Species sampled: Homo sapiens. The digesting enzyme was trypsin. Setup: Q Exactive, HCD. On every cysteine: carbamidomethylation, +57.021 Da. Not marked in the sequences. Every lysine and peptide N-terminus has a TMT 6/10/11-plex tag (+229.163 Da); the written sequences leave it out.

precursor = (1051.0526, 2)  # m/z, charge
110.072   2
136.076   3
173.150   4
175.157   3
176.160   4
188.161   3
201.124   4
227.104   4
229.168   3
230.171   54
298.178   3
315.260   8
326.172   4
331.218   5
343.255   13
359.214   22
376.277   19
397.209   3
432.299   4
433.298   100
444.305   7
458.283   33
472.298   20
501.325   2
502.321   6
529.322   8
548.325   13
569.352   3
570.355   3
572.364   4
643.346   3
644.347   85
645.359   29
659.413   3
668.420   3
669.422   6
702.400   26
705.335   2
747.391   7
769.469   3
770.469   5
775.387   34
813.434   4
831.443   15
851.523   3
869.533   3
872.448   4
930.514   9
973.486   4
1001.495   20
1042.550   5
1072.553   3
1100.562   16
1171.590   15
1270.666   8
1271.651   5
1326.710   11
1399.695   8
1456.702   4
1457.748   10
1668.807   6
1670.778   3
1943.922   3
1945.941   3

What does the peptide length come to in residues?
Peptide length = 16 residues.

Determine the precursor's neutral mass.
That works out to 2100.091 Da: (m/z − 1.00728) × 2.

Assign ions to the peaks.
- y2, 433.298
- b4, 644.347
- intact tag, 230.171
- b5, 775.387
- b2, 458.283
- y5, 702.400
- b7, 1001.495
- y1, 376.277
- b8, 1100.562
- b9, 1171.590
- y6, 831.443
- b1, 343.255
- y3, 548.325
- y11, 1326.710
- y12, 1457.748
- y7, 930.514
- a1, 315.260
- b3, 529.322
- b11, 1399.695
- b10, 1270.666
- a5, 747.391
- b14, 1668.807
- precursor-NH3 2+, 1042.550
- a7, 973.486
- b6, 872.448
- internal PEV, 326.172
- internal PE, 227.104
- b12, 1456.702
- y6-H2O, 813.434
- internal PEVA, 397.209
- a8, 1072.553
- a3, 501.325

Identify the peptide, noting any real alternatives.
  LDADMPEVAVEGPN[+0.9840]GK 99%

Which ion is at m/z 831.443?
Peak at m/z 831.443, assigned y6: the last 6 residues (EGPNGK), charge 1+.

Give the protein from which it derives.
Neuroblast differentiation-associated protein AHNAK (AHNAK, Q09666), residues 2353 to 2368.